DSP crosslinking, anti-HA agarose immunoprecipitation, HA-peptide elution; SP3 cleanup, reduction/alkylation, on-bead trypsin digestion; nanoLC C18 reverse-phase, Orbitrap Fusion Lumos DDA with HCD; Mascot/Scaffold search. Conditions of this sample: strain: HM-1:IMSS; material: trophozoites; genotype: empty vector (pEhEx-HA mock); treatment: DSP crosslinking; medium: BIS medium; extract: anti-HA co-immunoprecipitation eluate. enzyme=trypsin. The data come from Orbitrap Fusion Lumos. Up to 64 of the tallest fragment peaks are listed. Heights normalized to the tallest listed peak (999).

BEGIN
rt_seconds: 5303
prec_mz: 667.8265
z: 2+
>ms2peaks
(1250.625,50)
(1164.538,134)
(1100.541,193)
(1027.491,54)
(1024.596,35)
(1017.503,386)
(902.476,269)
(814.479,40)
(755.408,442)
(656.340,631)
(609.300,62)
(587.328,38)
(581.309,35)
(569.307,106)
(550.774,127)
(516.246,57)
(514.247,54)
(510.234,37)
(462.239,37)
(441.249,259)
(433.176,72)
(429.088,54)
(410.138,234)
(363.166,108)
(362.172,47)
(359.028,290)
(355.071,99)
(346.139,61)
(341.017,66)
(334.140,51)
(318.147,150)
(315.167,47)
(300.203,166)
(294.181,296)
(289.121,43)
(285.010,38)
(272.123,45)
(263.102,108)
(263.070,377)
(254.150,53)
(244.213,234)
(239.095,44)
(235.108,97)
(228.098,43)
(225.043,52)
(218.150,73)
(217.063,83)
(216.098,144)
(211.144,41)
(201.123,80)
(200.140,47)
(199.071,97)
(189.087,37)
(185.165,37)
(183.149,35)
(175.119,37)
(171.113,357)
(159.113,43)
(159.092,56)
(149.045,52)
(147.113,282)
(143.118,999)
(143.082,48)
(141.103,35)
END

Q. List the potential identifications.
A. GIM[+15.9949]DFVSQFFK - 99%

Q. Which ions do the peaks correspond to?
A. 147.113 y1 | 294.181 y2 | 441.249 y3 | 569.307 y4 | 656.340 y5 | 755.408 y6 | 902.476 y7 | 1017.503 y8 | 1164.538 y9 | 171.113 b2 | 318.147 b3 | 433.176 b4 | 1100.541 y9-CH4SO | 254.150 b3-CH4SO | 516.246 b5-CH4SO | 143.118 a2 | 216.098 internal SQ | 235.108 internal DF-CO | 263.070 internal M[+15.9949]D | 263.102 internal DF | 315.167 internal VSQ | 362.172 internal DFV | 363.166 internal SQF | 410.138 internal M[+15.9949]DF | 510.234 internal SQFF

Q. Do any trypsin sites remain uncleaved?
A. Zero.

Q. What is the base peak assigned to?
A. mz=143.118; ion=a2; description=the first 2 residues (GI), charge 1+, minus CO

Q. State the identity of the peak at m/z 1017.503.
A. The identity of the m/z 1017.503 peak is y8: the last 8 residues (DFVSQFFK), charge 1+.

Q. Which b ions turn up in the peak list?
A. b2, b3 and b4.